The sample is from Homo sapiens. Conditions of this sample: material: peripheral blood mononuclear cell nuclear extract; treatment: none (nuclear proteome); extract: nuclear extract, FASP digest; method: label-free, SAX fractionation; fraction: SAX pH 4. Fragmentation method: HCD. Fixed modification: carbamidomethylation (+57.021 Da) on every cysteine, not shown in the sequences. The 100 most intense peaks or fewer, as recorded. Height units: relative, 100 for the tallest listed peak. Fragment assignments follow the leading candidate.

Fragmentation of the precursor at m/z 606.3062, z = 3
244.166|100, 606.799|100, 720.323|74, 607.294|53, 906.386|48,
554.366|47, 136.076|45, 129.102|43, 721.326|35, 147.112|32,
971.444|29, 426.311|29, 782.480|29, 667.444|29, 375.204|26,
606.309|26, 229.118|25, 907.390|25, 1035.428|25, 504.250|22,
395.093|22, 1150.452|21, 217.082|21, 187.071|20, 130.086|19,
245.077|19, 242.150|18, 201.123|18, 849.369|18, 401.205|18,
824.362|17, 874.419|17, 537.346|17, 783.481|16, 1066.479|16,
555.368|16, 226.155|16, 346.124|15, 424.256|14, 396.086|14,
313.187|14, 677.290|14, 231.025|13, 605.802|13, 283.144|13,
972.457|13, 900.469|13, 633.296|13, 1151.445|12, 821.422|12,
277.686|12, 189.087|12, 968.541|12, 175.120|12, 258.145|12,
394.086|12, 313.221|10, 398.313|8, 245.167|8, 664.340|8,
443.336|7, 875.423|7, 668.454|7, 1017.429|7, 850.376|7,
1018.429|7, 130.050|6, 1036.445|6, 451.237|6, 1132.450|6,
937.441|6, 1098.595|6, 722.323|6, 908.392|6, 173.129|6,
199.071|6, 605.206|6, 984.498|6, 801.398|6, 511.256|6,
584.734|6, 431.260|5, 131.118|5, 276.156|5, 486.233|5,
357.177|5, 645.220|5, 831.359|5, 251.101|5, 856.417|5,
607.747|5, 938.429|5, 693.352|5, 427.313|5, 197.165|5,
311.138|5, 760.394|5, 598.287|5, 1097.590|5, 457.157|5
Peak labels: 129.102 [y(1)-H2O], 130.086 [y(1)-NH3], 147.112 [y(1)], 187.071 [int(EG)], 189.087 [int(ES-CO)], 199.071 [int(ES-H2O)], 201.123 [int(ID-CO)], 217.082 [int(ES)], 226.155 [y(2)-H2O], 229.118 [int(ID)], 242.150 [int(IQ)], 244.166 [y(2)], 245.077 [int(DE)], 245.167 [y(2) M+1], 277.686 [b(5)++], 313.187 [int(AIQ)], 313.221 [b(3)], 346.124 [int(ESE)], 357.177 [int(QID)], 375.204 [y(3)], 398.313 [a(4)], 426.311 [b(4)], 427.313 [b(4) M+1], 486.233 [y(4)-H2O], 504.250 [y(4)], 537.346 [b(5)-NH3], 554.366 [b(5)], 555.368 [b(5) M+1], 606.309 [precursor+++], 633.296 [y(5)], 667.444 [b(6)], 720.323 [y(6)], 721.326 [y(6) M+1], 722.323 [y(6) M+2], 782.480 [b(7)], 783.481 [b(7) M+1], 831.359 [y(7)-H2O], 849.369 [y(7)], 850.376 [y(7) M+1], 906.386 [y(8)], 907.390 [y(8) M+1], 908.392 [y(8) M+2], 968.541 [b(9)], 1017.429 [y(9)-H2O], 1018.429 [y(9)-H2O M+1], 1035.428 [y(9)], 1097.590 [b(10)], 1098.595 [b(10) M+1], 1132.450 [y(10)-H2O], 1150.452 [y(10)]
Plausible peptides:
1) KLAIQIDEGESEEMPK [firm]
Monoisotopic mass: 1815.8924 Da | Explained intensity: 61% | Bond coverage: 13 of 15 | Source protein: Nuclear body protein SP140 (SP140, Q13342) | Location: 225-240 | Residues whose order the peaks leave open: K1-A3